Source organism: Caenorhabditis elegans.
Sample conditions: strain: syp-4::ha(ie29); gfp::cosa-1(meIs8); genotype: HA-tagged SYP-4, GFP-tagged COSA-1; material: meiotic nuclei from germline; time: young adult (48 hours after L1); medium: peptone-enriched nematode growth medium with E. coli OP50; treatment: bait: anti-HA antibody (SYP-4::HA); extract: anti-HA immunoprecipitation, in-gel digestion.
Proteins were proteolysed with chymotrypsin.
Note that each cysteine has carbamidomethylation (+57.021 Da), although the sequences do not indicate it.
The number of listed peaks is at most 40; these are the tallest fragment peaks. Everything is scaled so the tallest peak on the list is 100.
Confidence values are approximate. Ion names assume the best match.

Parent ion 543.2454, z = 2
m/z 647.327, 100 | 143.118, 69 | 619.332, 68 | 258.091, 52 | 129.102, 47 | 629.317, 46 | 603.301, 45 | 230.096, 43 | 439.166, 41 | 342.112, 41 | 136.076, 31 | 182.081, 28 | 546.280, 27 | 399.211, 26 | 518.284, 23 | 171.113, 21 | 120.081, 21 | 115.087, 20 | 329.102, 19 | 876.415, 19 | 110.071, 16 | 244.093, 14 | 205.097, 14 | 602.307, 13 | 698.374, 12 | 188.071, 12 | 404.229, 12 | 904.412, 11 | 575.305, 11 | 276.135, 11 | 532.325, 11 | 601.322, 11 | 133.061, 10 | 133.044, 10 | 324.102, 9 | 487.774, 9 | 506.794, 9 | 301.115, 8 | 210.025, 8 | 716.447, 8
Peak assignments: imm. F (120.081), imm. C(cam) (133.044), imm. Y (136.076), y1 (182.081), y2-H2O (324.102), y2 (342.112), b3 (399.211), y3 (439.166), a4 (518.284), b4 (546.280), a5 (619.332), b5-H2O (629.317), b5 (647.327), a7 (876.415), b7 (904.412)
Potential peptides:
* RNQFTPCY, probability 99%
Modified residues: only the fixed ones; Precursor mass error: +0.2 ppm; Explained intensity: 50%; Bond coverage: 5 of 7; Protein match: Vitellogenin-6 (vit-6, P18948); Location: 1358-1365; Neutral mass: 1084.476 Da